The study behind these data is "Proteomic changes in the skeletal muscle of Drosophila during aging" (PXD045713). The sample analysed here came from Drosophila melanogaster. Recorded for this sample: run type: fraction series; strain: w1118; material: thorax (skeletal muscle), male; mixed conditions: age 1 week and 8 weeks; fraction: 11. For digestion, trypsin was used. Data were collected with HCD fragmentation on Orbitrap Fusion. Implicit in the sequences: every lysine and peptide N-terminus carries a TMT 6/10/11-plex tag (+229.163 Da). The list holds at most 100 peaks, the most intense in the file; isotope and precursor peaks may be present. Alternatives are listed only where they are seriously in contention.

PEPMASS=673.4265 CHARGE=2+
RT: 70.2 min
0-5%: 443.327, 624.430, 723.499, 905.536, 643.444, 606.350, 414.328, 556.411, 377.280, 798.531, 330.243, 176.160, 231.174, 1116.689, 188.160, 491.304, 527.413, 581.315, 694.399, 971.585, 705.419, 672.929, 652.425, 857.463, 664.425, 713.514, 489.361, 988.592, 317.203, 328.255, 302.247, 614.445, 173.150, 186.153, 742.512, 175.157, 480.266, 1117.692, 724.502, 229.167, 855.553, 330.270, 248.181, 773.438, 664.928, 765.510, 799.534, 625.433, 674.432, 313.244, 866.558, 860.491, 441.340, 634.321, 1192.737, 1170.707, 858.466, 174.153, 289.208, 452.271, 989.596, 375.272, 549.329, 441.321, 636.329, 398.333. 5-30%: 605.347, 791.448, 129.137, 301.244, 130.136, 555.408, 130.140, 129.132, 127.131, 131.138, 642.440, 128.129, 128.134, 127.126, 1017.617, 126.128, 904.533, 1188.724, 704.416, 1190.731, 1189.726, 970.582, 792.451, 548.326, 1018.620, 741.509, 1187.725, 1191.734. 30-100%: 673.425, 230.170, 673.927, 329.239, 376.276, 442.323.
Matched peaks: 376.276: y1 | 491.304: y2 | 548.326: y3 | 605.347: y4 | 704.416: y5 | 791.448: y6 | 904.533: y7 | 1017.617: y8 | 329.239: b1 | 442.323: b2 | 555.408: b3 | 642.440: b4 | 741.509: b5 | 798.531: b6 | 855.553: b7 | 970.582: b8 | 773.438: y6-H2O | 624.430: b4-H2O | 723.499: b5-H2O | 301.244: a1 | 414.328: a2 | 527.413: a3 | 614.445: a4 | 713.514: a5 | 664.425: parent-H2O^2 | 673.425: parent^2 | 230.170: whole tag | 126.128: reporter | 127.126: reporter | 127.131: reporter | 128.129: reporter | 128.134: reporter | 129.132: reporter | 129.137: reporter | 130.136: reporter | 130.140: reporter | 131.138: reporter | 231.174: whole tag+i | 302.247: a1+i | 330.243: b1+i | 377.280: y1+i | 443.327: b2+i | 549.329: y3+i | 556.411: b3+i | 606.350: y4+i | 625.433: b4-H2O+i | 643.444: b4+i | 664.928: parent-H2O^2+i | 673.927: parent^2+i | 674.432: parent^2+2i | 705.419: y5+i | 724.502: b5-H2O+i | 742.512: b5+i | 792.451: y6+i | 799.534: b6+i | 905.536: y7+i | 971.585: b8+i | 1018.620: y8+i
Sequence: VLLSVGGDK
Conf.: 99%
Mods: only the fixed ones
Molecular formula: C55[13C]8H110N12[15N]2O17
Theoretical neutral mass: 1344.8382 Da
Precursor mass error: +0.1 ppm
Share of listed intensity explained: 89%
Cleavages seen: 8 of 8